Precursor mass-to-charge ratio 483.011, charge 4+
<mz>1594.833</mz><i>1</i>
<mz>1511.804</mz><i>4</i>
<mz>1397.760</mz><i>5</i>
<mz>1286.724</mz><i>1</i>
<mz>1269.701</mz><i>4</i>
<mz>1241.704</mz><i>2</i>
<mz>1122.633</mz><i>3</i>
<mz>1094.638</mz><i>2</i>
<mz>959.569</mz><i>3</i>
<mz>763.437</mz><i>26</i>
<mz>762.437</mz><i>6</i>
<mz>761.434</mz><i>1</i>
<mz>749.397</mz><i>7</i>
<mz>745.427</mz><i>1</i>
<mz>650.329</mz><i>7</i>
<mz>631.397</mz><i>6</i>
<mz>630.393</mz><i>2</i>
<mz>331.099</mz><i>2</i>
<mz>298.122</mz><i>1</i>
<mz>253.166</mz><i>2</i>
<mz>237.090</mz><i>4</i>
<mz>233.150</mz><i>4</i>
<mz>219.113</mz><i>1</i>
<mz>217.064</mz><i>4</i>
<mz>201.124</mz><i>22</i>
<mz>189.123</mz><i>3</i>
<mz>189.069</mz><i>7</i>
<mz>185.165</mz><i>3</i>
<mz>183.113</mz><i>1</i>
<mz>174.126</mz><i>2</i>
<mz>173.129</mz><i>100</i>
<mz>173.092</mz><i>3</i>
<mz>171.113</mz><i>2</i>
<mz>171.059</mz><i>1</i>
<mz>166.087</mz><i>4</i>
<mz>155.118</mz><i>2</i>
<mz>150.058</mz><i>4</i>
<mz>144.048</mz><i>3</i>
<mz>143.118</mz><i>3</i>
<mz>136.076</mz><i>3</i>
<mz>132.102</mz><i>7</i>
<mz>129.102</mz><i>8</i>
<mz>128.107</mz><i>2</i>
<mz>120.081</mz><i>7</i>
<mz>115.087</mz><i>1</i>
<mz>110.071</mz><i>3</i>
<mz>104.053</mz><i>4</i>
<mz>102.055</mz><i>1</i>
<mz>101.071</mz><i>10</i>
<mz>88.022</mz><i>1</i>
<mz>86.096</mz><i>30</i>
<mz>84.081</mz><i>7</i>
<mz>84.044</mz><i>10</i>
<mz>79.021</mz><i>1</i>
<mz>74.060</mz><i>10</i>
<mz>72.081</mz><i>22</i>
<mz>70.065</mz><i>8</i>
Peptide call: IRPLWRHYFQNTQGL, 0.99
Mods: none
Elemental formula: C90H133N27O21
Monoisotopic mass: 1928.0169 Da
Explained intensity: 30%
Backbone bonds with an ion: 7 of 14
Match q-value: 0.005
Measured neutral mass: 1928.015 Da
Peak identities: 132.102 = y1, 189.123 = y2, 959.569 = b7, 1122.633 = b8, 1269.701 = b9, 1397.760 = b10, 1511.804 = b11, 171.113 = y2-H2O, 253.166 = b2-NH3, 1594.833 = b12-H2O, 1094.638 = a8, 1241.704 = a9, 70.065 = Imm-P, 74.060 = Imm-T, 84.044 = Imm-Q-NH3, 86.096 = Imm-L/I, 101.071 = Imm-Q, 110.071 = Imm-H, 120.081 = Imm-F, 136.076 = Imm-Y

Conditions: Species listed for the study: Homo sapiens and Human immunodeficiency virus 1. Experimental condition: strain: CD4.221-C*12:02; material: B lymphoblastoid cells; treatment: HIV-1 NL4-3 PolV472A infection; genotype: virus Pol V472A mutant; time: 3 days post infection; extract: HLA class I peptides (W6/32 immunoprecipitation); fraction: even fraction pool. Enzyme field: none; sample not digested. The instrument used was Q Exactive HF.